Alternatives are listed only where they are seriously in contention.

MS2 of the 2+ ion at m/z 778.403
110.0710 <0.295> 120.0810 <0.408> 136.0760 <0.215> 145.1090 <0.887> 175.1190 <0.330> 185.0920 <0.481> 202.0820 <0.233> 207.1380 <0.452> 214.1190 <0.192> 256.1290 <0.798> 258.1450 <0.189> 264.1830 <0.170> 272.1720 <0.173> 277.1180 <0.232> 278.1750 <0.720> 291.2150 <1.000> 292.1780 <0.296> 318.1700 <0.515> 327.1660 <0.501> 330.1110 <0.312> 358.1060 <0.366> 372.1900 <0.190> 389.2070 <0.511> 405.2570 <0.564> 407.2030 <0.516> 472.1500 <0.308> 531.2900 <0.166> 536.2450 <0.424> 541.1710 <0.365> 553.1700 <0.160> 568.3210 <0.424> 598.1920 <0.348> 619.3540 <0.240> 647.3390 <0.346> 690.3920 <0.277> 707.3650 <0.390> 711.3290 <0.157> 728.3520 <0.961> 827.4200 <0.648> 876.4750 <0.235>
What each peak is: 291.2150 [y1 +K[iTRAQ4plex]], 619.3540 [y4 +AQE], 690.3920 [y5 +A], 876.4750 [y6 +W], 185.0920 [b2 +[Acetyl]-AA], 256.1290 [b3 +A], 327.1660 [b4 +A], 531.2900 [y3-NH3], 214.1190 [int. AAA], 145.1090 [cleaved tag]
What it could be: {"[Acetyl]-AAAAAGPGAWAAQEK[iTRAQ4plex]": "99%"}
Modified residues: acetylation on the N-terminus and an iTRAQ 4-plex tag on K15
Monoisotopic mass: 1554.7912 Da
Cleavages seen: 7 of 14
Species: Mus musculus
Order not fixed by the main ion series: A1-A2, A5-A9, A12-E14

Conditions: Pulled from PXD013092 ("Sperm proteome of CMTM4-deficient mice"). Source organism: Mus musculus. Conditions of this sample: material: sperm; itraq mix: Cmtm4 knockout and wild type. Proteins were proteolysed with trypsin. Spectrometer: Q Exactive.